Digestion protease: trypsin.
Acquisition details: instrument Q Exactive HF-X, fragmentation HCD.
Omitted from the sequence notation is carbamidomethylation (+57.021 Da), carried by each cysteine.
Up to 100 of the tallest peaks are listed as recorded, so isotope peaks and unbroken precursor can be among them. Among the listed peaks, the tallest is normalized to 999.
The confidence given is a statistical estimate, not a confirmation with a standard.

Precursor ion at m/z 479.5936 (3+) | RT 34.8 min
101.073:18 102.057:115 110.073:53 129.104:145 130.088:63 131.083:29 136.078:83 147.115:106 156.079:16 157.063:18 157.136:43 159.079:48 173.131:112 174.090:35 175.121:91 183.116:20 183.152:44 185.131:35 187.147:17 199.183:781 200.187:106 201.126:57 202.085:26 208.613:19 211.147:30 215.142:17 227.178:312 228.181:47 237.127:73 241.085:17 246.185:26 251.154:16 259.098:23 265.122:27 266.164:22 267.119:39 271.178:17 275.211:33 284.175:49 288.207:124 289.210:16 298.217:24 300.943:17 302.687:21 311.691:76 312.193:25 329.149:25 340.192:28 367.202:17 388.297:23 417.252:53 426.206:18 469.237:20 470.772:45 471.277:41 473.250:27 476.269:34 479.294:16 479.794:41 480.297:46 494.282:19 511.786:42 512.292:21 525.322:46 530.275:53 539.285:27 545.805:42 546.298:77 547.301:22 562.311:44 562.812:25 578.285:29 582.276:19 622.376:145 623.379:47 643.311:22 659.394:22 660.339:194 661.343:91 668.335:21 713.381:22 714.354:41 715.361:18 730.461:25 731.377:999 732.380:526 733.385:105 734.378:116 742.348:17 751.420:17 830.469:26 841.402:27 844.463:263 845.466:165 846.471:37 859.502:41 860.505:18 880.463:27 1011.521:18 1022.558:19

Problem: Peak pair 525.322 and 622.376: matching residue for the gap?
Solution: It works out to 97.054, which fits proline (P) (residue mass 97.053).

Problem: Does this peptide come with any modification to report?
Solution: No modification to report.

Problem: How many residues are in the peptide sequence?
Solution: It has 14 residues.

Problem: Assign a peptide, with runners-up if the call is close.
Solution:
  TGTSPLEEPGALHK - very likely, 90%

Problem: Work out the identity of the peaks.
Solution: 102.057 (imm. E); 110.073 (imm. H); 129.104 (y1-H2O); 130.088 (y1-NH3); 131.083 (a2); 147.115 (y1); 159.079 (b2); 266.164 (y2-H2O); 284.175 (y2); 311.691 (y6^2); 312.193 (y6^2 isotope); 329.149 (b4-H2O); 426.206 (b5-H2O); 525.322 (y5); 539.285 (b6-H2O); 545.805 (y10^2); 622.376 (y6); 623.379 (y6 isotope); 668.335 (b7-H2O); 751.420 (y7); 880.463 (y8)
Probable co-eluting peptide: ILANEEIR, 2+, precursor 479.28. Ions: 175.121 (y1); 227.178 (b2); 288.207 (y2); 298.217 (b3); 417.252 (y3); 546.298 (y4); 660.339 (y5); 731.377 (y6); 844.463 (y7)